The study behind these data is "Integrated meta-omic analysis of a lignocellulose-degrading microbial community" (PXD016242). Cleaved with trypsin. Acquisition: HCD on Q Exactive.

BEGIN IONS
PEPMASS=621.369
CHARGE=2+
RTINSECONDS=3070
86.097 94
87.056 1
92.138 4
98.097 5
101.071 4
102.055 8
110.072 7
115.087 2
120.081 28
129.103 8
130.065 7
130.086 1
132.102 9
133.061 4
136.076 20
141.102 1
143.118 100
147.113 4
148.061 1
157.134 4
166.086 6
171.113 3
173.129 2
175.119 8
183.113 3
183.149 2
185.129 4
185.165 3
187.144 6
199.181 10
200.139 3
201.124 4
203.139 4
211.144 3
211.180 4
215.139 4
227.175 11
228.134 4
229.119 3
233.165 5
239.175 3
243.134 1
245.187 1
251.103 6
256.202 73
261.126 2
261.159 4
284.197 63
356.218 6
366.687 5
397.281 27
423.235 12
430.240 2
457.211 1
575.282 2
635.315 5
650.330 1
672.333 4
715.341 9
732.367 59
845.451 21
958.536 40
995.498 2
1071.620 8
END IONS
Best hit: [+57.0215]-ILLLPPDFTR
ID confidence: 0.85
Elemental formula: C59H96N14O15 | Monoisotopic mass: 1240.7180 Da | Bonds covered: 7 of 9 | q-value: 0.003 | Taxon: Thermoclostridium stercorarium | Order not fixed by the main ion series: P6-D7, F8-T9
Identified fragments:
y1	175.119
y3	423.235
y5	635.315
y6	732.367
y6(2+)	366.687
y7	845.451
y8	958.536
y9	1071.620
b1	171.113
b2	284.197
b3	397.281
y6-NH3	715.341
a1	143.118
a2	256.202
internal-LP-CO	183.149
internal-LL-CO	199.181
internal-LP	211.144
internal-LL	227.175
internal-PPDF	457.211
imm(L/I)	86.097
imm(F)	120.081